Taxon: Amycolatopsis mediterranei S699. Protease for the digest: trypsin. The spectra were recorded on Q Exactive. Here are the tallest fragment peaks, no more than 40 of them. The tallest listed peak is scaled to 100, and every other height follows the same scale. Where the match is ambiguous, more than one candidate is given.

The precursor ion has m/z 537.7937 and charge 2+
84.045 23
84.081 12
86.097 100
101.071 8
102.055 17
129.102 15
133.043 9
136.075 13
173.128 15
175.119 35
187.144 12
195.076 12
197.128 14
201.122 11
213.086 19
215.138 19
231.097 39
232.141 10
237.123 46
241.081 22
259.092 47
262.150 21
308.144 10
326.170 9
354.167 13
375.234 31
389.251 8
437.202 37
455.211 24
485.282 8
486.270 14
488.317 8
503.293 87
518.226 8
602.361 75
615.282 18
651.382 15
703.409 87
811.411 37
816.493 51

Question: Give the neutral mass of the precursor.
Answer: Applying (m/z − 1.00728) × 2 yields 1073.573 Da.

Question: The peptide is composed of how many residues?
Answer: Its length is 9 residues.

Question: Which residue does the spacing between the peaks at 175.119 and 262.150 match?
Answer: Peak-to-peak difference 87.031; matches serine (S), residue mass 87.032.

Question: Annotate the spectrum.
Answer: [(84.045, "imm E-H2O"), (86.097, "imm L/I"), (101.071, "imm Q"), (102.055, "a_1"), (173.128, "TV-CO internal"), (175.119, "y_1"), (187.144, "LT-CO internal"), (197.128, "LT-H2O internal"), (201.122, "TV internal"), (215.138, "LT internal"), (231.097, "a_2"), (241.081, "b_2-H2O"), (259.092, "b_2"), (262.150, "y_2"), (354.167, "b_3-H2O"), (375.234, "y_3"), (455.211, "b_4-H2O"), (485.282, "y_4-H2O"), (486.270, "y_4-NH3"), (503.293, "y_4"), (602.361, "y_5"), (703.409, "y_6"), (816.493, "y_7")]

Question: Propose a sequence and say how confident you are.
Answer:
1. EELTVQLSR [99%]

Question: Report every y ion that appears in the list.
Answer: y1, y2, y3, y4, y5, y6 and y7.

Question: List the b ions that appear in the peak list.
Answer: b2.

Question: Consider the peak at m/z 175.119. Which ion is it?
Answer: The peak at m/z 175.119 comes from y_1, that is, the last residue (R), charge 1+.